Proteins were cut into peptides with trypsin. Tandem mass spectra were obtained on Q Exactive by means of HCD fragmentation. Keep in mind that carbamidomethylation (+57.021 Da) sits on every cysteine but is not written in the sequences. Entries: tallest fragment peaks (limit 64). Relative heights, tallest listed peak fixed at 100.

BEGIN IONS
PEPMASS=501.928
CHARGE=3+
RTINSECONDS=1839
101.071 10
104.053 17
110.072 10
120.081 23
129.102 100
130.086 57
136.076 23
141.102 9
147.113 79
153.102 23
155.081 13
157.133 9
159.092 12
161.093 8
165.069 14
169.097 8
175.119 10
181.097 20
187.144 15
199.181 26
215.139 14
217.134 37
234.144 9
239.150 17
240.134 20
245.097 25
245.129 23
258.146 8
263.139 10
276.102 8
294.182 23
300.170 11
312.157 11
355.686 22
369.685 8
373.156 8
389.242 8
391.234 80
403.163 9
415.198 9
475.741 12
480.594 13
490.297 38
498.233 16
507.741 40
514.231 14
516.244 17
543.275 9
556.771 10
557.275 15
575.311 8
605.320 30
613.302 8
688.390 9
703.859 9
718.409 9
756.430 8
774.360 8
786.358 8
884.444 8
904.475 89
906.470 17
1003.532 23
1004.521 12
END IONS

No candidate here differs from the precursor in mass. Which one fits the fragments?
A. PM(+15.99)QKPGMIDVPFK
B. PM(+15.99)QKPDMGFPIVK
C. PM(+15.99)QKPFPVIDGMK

Option A: PM(+15.99)QKPGMIDVPFK.

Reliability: probable, 95%
Peak annotations:
129.102 y1-H2O+
391.234 y3+
147.113 y1+
130.086 y1-NH3+
507.741 b9++
490.297 y4+
605.320 y5+
245.097 b2+
1003.532 y9+
120.081 imm(F)
294.182 y2+
181.097 b2-CH4SO+
906.470 y8+
104.053 imm(M)
557.275 b10++
514.231 internal PGMID
480.594 p-CH4SO+++
312.157 internal DVP
101.071 imm(Q)
718.409 y6+
703.859 y12++
613.302 internal PGMIDV
786.358 b7+
373.156 b3+